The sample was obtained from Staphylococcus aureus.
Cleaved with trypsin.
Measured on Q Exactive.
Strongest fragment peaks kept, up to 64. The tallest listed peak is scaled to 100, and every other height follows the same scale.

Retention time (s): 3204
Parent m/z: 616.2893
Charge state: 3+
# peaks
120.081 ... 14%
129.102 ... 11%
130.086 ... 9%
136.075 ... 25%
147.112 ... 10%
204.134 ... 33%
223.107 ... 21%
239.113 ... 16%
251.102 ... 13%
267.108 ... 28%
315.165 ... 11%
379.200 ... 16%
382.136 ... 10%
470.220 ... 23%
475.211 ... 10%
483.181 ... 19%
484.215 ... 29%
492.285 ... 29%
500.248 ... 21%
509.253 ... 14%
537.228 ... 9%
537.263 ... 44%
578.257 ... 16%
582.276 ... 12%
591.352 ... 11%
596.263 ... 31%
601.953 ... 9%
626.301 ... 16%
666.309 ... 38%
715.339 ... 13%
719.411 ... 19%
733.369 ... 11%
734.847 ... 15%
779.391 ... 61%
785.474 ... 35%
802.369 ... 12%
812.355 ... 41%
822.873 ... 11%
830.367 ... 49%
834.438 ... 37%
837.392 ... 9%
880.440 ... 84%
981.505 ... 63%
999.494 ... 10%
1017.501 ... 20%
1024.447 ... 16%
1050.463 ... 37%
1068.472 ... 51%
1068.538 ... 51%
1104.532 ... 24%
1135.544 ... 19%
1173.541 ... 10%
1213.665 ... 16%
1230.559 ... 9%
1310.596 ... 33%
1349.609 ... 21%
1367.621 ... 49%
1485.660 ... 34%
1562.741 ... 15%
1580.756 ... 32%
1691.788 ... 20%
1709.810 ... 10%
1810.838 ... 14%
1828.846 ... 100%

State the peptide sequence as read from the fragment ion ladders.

The 3+ precursor ion, m/z 616.2893, has neutral mass 1845.846 Da.

The y-ion series, read from the C-terminus, with a start of 19.018 (water plus a proton):
y1 147.112: +128.094 = K
y2 204.134: +57.022 = G
y ion 537.263: +333.129 = a gap that could be F + W, or M(+15.99) + W
y ion 666.309: +129.046 = E
y ion 779.391: +113.082 = L/I
y ion 880.440: +101.049 = T
y ion 1017.501: +137.061 = H
y ion 1104.532: +87.031 = S
y ion 1580.756: +476.224 = an open gap
y ion 1709.810: +129.054 = E
End of the y ladder to MH+: 137.04 = H

b-ion series, N-terminus onward, starting at 1.007 (a proton):
b2 267.108: +266.101 = a gap that could be E + H
b3 382.136: +115.028 = D
b4 483.181: +101.045 = T
b5 596.263: +113.082 = L/I
b7 830.367: +234.104 = a gap that could be A + Y, or F + S, or H + P
b9 1068.472: +238.105 = a gap that could be H + T
b11 1310.596: +242.124 = a gap that could be E + L/I, or K + N
b12 1367.621: +57.025 = G

Joining the ladders at b 596.263 and y 1104.532: 147.07 = F
Joining the ladders at b 1367.621 and y 204.134: 276.11 = a gap that could be E + F

These steps get as far as HEDTLFSHTLEG<gap 276.11>GK, leaving the gaps open. Any L could be I.

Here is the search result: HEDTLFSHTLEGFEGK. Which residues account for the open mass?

276.11 Da is FE, whose residues add up to 276.111.
The whole peptide comes to 1845.853 Da, against 1845.846 measured.

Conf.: high
Fragment matches: 120.081 [imm(F)]; 129.102 [y1-H2O+]; 130.086 [y1-NH3+]; 147.112 [y1+]; 204.134 [y2+]; 239.113 [a2+]; 267.108 [b2+]; 315.165 [y3-H2O+]; 382.136 [b3+]; 475.211 [b8-H2O++]; 483.181 [b4+]; 484.215 [b8++]; 500.248 [y9-H2O++]; 509.253 [y9++]; 537.263 [y5+]; 578.257 [b5-H2O+]; 582.276 [b10-H2O++]; 596.263 [b5+]; 626.301 [y11++]; 666.309 [y6+]; 733.369 [y13++]; 779.391 [y7+]; 802.369 [a7+]; 812.355 [b7-H2O+]; 830.367 [b7+]; 880.440 [y8+]; 999.494 [y9-H2O+]; 1017.501 [y9+]; 1050.463 [b9-H2O+]; 1068.472 [b9+]; 1104.532 [y10+]; 1310.596 [b11+]; 1349.609 [b12-H2O+]; 1367.621 [b12+]; 1562.741 [y14-H2O+]; 1580.756 [y14+]; 1691.788 [y15-H2O+]; 1709.810 [y15+]